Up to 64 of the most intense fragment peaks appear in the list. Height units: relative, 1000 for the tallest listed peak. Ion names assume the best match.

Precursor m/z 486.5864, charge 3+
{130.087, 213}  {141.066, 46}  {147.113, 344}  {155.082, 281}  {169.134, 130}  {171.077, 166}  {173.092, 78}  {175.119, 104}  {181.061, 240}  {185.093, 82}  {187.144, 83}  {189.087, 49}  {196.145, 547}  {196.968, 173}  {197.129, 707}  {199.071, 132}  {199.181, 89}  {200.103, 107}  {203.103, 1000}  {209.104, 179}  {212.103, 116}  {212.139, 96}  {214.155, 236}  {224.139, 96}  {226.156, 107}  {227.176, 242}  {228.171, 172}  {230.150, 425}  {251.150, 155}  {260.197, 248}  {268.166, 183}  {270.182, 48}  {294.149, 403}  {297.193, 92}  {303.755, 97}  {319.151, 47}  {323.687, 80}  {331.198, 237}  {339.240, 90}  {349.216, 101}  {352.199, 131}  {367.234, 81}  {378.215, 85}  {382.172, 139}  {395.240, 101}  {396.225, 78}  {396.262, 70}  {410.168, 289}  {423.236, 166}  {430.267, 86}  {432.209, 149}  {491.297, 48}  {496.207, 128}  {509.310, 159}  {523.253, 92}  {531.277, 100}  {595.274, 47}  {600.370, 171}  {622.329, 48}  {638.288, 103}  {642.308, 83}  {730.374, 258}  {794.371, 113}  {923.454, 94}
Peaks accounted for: 130.09 -> y1-17 | 147.11 -> y1 | 214.16 -> a2 | 224.14 -> b2-18 | 230.15 -> y2-64 | 294.15 -> y2 | 323.69 -> b6-18^2+ | 396.23 -> b4-18 | 423.24 -> b8-18^2+ | 432.21 -> y4-64 | 496.21 -> y4 | 509.31 -> b5-18 | 531.28 -> y5-64 | 595.27 -> y5 | 730.37 -> y7-64 | 794.37 -> y7
Candidates:
1. QIATLHAQVSDM(ox)K	strong
Modifications: oxidation on M12
Bond coverage: 5 of 12
Protein match: Myosin-9 (MYH9, F6X485)
Position in protein: 1379-1391
Protein's organism: Equus caballus

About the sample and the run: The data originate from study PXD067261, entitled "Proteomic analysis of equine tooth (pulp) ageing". Source organism: Equus caballus. Experimental condition: material: dental pulp of cheek tooth; extract: guanidine hydrochloride extract. Enzyme used for proteolysis: trypsin. The mass spectrometer used for acquisition was Q Exactive HF.